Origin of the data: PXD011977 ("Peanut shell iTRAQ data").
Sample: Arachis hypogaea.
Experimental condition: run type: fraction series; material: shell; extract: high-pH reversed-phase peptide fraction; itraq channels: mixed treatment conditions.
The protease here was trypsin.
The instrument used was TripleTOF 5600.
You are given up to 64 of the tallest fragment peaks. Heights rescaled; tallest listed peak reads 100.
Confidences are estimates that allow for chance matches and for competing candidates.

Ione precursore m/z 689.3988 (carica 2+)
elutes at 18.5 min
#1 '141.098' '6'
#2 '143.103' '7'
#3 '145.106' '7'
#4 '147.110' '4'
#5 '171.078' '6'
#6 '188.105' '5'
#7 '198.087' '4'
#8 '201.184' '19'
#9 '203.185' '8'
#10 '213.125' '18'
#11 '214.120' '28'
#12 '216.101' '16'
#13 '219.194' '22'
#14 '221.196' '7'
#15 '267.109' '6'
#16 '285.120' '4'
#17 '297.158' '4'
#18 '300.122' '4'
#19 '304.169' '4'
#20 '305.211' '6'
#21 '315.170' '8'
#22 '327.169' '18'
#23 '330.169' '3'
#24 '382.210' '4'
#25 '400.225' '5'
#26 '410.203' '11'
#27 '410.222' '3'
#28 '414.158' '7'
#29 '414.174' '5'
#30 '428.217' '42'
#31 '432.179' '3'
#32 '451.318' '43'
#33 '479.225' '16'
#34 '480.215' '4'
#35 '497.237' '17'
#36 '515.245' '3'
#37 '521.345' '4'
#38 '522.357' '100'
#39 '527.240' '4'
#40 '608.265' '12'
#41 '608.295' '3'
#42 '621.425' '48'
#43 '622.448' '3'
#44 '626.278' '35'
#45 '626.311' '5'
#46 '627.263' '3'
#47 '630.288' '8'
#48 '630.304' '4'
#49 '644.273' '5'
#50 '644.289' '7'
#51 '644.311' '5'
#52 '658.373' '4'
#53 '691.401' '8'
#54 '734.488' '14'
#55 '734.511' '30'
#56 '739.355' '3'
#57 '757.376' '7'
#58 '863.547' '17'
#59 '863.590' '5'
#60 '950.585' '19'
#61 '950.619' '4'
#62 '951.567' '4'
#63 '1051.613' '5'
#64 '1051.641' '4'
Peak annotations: 451.318 = y1; 522.357 = y2; 621.425 = y3; 734.511 = y4; 863.547 = y5; 950.585 = y6; 1051.641 = y7; 213.125 = b2; 327.169 = b3; 428.217 = b4; 515.245 = b5; 644.289 = b6; 757.376 = b7; 410.203 = b4-H2O; 497.237 = b5-H2O; 626.278 = b6-H2O; 627.263 = b6-NH3; 739.355 = b7-H2O; 188.105 = internal-NT-CO; 198.087 = internal-NT-H2O; 214.120 = internal-VN; 216.101 = internal-NT; 330.169 = internal-SEL; 305.211 = whole tag
Candidates, best first:
  (+42.01)-AVNTSELVAK(+304.21)	secure, 99%
Modifications: acetylation on the N-terminus and an iTRAQ 8-plex tag on K10; Chemical formula: C53[13C]7H104N15[15N]O20; Monoisotopic mass: 1376.7818 Da; Error: +0.9 ppm; Explained intensity: 65%; Source protein: Acyl-CoA dehydrogenase IBR3 (Ahy_Scaffold6g108257, A0A444WQ05); Residues: 2-11; Taxon: Arachis hypogaea; Order not fixed by the main ion series: A1-V2